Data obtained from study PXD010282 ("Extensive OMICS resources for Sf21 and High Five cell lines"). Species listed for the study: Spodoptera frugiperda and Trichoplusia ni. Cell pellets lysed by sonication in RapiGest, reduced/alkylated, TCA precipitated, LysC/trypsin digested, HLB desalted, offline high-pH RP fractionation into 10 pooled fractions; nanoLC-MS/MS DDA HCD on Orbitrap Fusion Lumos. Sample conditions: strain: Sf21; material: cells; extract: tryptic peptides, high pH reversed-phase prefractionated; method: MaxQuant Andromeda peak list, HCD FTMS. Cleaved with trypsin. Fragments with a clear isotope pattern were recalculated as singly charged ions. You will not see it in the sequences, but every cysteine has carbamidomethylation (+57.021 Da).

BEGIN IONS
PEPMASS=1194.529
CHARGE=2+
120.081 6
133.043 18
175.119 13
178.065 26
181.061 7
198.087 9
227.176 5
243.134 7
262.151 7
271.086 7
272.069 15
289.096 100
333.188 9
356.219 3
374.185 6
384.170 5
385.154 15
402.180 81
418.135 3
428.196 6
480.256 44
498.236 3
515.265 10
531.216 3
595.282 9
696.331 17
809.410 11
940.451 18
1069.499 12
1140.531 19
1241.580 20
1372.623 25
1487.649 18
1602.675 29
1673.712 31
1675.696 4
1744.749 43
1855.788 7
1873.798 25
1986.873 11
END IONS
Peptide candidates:
#1 CQLLEAADDMTAEMLTDFASR	99%
Mods: only the fixed ones | Molecular formula: C98H158N26O37S3 | Cleavages seen: 19 of 20 | Species: Spodoptera frugiperda
Fragment ions: {"imm(F)": 120.081, "a1": 133.043, "y1": 175.119, "internal LL": 227.176, "internal LE": 243.134, "y2": 262.151, "b2-H2O": 271.086, "b2-NH3": 272.069, "b2": 289.096, "y3": 333.188, "internal LLE": 356.219, "a3": 374.185, "b3-H2O": 384.170, "b3-NH3": 385.154, "b3": 402.180, "y4": 480.256, "b4-NH3": 498.236, "b4": 515.265, "y5": 595.282, "y6": 696.331, "y7": 809.410, "y8": 940.451, "y9": 1069.499, "y10": 1140.531, "y11": 1241.580, "y12": 1372.623, "y13": 1487.649, "y14": 1602.675, "y15": 1673.712, "b15-NH3": 1675.696, "y16": 1744.749, "y17-H2O": 1855.788, "y17": 1873.798, "y18": 1986.873}